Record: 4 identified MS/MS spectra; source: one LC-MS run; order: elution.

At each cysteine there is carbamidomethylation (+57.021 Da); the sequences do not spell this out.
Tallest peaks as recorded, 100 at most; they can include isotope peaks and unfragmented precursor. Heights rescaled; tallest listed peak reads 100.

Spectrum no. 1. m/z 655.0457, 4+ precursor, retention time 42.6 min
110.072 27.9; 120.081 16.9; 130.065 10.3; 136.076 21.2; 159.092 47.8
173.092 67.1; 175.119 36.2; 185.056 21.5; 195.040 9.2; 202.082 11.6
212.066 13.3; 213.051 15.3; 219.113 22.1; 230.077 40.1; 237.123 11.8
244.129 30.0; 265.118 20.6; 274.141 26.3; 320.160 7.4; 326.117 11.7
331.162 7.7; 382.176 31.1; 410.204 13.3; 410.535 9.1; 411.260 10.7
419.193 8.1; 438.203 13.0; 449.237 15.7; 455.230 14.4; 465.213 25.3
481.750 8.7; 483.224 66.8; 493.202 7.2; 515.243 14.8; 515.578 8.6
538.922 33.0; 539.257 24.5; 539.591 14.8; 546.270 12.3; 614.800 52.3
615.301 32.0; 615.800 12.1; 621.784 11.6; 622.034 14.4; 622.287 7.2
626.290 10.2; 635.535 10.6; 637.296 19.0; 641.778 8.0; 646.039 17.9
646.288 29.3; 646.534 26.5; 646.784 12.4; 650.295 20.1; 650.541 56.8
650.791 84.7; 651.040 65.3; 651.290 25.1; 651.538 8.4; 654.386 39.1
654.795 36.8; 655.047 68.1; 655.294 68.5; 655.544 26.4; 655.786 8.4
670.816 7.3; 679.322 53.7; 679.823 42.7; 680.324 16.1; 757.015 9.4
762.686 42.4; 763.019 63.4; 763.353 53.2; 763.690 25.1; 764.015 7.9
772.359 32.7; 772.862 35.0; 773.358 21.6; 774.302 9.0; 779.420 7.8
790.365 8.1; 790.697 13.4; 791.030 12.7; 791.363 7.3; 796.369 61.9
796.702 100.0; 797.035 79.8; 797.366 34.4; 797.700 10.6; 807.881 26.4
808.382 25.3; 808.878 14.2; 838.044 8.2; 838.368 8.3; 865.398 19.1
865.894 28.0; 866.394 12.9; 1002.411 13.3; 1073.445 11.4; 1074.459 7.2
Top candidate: DNTGDRDIDAWEHEREVEHHR picked at isotope +1, probability 99%
Modified residues: none | Calculated mass: 2615.1498 Da | Taxon: Marchantia polymorpha
Peak annotations: 175.12 y1, 449.24 y3, 481.75 y7(2+), 546.27 y8(2+), 614.80 y9(2+), 410.20 y9(3+), 679.32 y10(2+), 772.36 y11(2+), 515.24 y11(3+), 807.88 y12(2+), 538.92 y12(3+), 865.40 y13(2+), 762.69 y18(3+), 796.37 y19(3+), 230.08 b2, 774.30 b7, 1002.41 b9, 1073.45 b10, 670.82 y10-17(2+), 212.07 b2-18, 213.05 b2-17, 493.20 b9-17(2+), 202.08 a2, 650.30 prec-18(4+), 650.54 prec-17(4+), 654.80 prec(4+), 110.07 imm(H), 159.09 imm(W), 410.54 y9(3+) M+1, 515.58 y11(3+) M+1, 539.26 y12(3+) M+1, 539.59 y12(3+) M+2, 615.30 y9(2+) M+1, 615.80 y9(2+) M+2, 650.79 prec-17(4+) M+1, 651.04 prec-17(4+) M+2, 651.29 prec-17(4+) M+3, 655.05 prec(4+) M+1, 655.29 prec(4+) M+2, 655.54 prec(4+) M+3, 679.82 y10(2+) M+1, 680.32 y10(2+) M+2, 763.02 y18(3+) M+1, 763.35 y18(3+) M+2, 763.69 y18(3+) M+3, 772.86 y11(2+) M+1, 773.36 y11(2+) M+2, 796.70 y19(3+) M+1, 797.04 y19(3+) M+2, 797.37 y19(3+) M+3, 808.38 y12(2+) M+1, 808.88 y12(2+) M+2, 865.89 y13(2+) M+1, 866.39 y13(2+) M+2

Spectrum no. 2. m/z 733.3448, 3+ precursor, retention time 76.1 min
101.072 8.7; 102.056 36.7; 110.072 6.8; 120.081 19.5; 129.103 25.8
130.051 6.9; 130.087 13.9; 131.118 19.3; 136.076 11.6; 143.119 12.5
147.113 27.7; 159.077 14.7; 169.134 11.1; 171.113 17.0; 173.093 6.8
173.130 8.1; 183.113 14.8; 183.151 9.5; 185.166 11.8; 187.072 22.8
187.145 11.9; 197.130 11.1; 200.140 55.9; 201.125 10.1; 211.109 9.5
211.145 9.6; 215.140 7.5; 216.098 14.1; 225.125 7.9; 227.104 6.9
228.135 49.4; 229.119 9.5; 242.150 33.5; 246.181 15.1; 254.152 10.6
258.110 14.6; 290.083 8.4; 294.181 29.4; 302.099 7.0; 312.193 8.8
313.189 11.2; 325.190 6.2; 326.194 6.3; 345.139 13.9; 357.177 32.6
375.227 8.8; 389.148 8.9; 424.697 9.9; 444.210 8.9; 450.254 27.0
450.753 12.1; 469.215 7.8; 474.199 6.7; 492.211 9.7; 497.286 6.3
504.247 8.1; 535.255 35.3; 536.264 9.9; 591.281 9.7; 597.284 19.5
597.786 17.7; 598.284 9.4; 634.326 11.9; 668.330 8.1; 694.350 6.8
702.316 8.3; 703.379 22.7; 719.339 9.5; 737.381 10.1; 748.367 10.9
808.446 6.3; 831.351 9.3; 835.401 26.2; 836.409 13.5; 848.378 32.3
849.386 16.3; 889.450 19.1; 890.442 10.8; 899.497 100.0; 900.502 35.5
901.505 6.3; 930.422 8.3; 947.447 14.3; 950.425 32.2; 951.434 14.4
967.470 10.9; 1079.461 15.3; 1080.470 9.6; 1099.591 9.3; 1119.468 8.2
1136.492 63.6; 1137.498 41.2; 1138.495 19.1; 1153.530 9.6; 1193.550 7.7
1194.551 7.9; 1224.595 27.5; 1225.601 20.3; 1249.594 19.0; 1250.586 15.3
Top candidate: NLEFSQEVIGEDSNVCEVK picked at isotope +2, probability 99%
Modified residues: only the fixed ones | Calculated mass: 2195.0052 Da
Peak annotations: 147.11 y1, 246.18 y2, 375.23 y3, 535.26 y4, 634.33 y5, 748.37 y6, 835.40 y7, 950.43 y8, 1079.46 y9, 1136.49 y10, 1249.59 y11, 228.14 b2, 357.18 b3, 504.25 b4, 591.28 b5, 719.34 b6, 848.38 b7, 947.45 b8, 129.10 y1-18, 130.09 y1-17, 1119.47 y10-17, 211.11 b2-17, 702.32 b6-17, 831.35 b7-17, 930.42 b8-17, 200.14 a2, 302.10 int. GED, 345.14 int. SQE, 389.15 int. VCE, 444.21 int. SQEV, 492.21 int. EFSQ, 101.07 imm(Q), 102.06 imm(E), 120.08 imm(F), 536.26 y4 M+1, 836.41 y7 M+1, 849.39 b7 M+1, 951.43 y8 M+1, 1080.47 y9 M+1, 1137.50 y10 M+1, 1138.50 y10 M+2

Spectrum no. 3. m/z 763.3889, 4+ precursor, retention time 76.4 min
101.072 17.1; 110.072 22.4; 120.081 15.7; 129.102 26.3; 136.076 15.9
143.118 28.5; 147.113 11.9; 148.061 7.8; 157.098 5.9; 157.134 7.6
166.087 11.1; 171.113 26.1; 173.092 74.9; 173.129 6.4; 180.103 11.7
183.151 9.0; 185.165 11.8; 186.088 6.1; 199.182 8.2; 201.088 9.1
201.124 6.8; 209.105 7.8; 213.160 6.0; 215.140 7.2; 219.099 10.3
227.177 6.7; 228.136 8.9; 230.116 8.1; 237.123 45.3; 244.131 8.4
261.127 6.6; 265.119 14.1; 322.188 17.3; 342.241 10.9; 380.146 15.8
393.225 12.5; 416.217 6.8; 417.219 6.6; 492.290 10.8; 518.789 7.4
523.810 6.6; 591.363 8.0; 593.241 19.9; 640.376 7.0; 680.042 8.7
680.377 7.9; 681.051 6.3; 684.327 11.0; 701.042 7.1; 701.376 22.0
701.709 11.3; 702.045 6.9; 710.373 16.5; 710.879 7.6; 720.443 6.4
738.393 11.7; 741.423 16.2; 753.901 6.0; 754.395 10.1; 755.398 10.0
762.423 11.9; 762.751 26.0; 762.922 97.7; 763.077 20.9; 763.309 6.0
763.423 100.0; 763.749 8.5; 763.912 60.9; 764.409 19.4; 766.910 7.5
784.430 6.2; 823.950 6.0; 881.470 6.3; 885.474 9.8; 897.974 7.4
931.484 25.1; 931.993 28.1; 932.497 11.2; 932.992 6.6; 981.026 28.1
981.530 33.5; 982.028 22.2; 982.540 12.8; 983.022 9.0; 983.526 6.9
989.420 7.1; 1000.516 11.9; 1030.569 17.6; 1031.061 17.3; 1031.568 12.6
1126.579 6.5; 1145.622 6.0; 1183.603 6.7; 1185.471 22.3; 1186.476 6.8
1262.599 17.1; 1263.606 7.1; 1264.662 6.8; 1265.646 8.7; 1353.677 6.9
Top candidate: VASSNADDTQVVTDIIHVNSNLDHEKVK picked at isotope +2, probability 90%
Modified residues: none | Calculated mass: 3047.5160 Da
Peak annotations: 147.11 y1, 640.38 y5, 1183.60 y10, 710.37 y12(2+), 766.91 y13(2+), 931.48 y16(2+), 981.03 y17(2+), 1030.57 y18(2+), 171.11 b2, 989.42 b10, 129.10 y1-18, 1264.66 y11-18, 1265.65 y11-17, 701.38 y12-18(2+), 143.12 a2, 101.07 imm(Q), 110.07 imm(H), 710.88 y12(2+) M+1, 931.99 y16(2+) M+1, 932.50 y16(2+) M+2, 932.99 y16(2+) M+3, 981.53 y17(2+) M+1, 982.03 y17(2+) M+2

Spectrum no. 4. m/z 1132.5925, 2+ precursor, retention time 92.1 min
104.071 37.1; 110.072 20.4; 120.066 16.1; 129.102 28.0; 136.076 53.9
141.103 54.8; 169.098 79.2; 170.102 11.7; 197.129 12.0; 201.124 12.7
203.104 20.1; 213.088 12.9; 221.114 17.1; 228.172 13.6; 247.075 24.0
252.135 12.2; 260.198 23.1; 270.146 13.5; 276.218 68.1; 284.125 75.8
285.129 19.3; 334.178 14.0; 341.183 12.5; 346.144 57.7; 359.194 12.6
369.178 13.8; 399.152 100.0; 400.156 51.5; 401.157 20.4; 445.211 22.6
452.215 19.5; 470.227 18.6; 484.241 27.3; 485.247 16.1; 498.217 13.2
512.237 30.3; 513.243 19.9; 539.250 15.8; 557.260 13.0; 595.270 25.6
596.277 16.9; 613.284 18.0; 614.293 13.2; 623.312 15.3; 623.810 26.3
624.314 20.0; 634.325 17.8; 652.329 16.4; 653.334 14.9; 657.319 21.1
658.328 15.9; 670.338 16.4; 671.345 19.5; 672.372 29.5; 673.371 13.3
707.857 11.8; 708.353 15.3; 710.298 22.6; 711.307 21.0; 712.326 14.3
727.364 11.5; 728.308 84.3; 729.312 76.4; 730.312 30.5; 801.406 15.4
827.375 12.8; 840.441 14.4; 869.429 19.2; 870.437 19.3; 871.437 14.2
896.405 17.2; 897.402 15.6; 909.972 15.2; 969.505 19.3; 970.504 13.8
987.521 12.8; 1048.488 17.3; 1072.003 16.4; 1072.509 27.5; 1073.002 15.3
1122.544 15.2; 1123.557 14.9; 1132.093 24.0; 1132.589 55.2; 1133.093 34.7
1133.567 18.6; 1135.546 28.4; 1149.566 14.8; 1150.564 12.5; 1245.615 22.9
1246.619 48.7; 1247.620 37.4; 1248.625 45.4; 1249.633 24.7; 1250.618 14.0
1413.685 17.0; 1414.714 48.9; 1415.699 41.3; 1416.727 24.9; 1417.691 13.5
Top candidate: MDVVKVETLLSGEIDCVDLK picked at isotope +1, probability 90%
Modified residues: only the fixed ones | Calculated mass: 2262.1487 Da | Taxon: Marchantia polymorpha
Peak annotations: 260.20 y2, 634.33 y5, 1048.49 y9, 1135.55 y10, 1248.63 y11, 909.97 y16(2+), 247.08 b2, 346.14 b3, 445.21 b4, 672.37 b6, 801.41 b7, 129.10 y1-18, 673.37 b6 M+1, 1249.63 y11 M+1

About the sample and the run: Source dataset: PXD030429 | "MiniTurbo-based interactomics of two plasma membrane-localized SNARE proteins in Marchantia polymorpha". Biological source: Marchantia polymorpha. Cleaved with trypsin. Instrument = Q Exactive; fragmentation = HCD.